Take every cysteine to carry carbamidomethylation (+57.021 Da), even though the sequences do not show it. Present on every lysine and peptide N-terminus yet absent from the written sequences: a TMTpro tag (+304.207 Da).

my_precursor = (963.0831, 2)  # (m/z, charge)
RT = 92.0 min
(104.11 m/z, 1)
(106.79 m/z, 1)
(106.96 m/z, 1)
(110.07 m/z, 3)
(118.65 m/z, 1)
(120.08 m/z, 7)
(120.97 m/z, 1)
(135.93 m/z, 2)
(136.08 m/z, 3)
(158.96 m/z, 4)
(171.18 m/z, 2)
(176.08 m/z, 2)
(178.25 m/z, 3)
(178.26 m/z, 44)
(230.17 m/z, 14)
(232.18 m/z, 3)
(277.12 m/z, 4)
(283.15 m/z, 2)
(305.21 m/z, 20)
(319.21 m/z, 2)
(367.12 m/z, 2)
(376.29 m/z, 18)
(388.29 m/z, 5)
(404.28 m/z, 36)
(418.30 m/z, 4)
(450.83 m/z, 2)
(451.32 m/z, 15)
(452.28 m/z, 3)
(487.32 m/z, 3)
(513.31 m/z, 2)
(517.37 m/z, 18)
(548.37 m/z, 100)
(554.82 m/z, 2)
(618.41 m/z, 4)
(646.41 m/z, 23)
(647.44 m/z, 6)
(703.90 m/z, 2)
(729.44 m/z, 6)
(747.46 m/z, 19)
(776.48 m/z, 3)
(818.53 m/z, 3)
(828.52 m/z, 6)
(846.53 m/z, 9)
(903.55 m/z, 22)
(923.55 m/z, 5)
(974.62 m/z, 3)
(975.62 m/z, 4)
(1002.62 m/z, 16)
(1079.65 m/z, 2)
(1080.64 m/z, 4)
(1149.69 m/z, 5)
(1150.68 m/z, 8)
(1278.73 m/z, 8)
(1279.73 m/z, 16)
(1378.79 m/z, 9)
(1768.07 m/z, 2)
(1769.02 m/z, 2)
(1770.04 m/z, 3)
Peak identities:
451.32 y1
548.37 y2
647.44 y3
776.48 y4
923.55 y5
1079.65 y7
404.28 b1
517.37 b2
646.41 b3
747.46 b4
846.53 b5
903.55 b6
1002.62 b7
1149.69 b8
1278.73 b9
729.44 b4-H2O
828.52 b5-H2O
376.29 a1
618.41 a3
818.53 a5
974.62 a7
277.12 int(FE)
120.08 imm F
305.21 whole tag
Peptide candidates:
* VLETVGVFEVPK	almost certain
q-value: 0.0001

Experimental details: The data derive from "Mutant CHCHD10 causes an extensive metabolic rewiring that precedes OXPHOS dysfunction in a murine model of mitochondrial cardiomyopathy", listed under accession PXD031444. Species sampled: Mus musculus. Recorded for this sample: material: heart. Enzyme: trypsin. The fragmentation method was HCD, and the measurements were made on Orbitrap Fusion Lumos.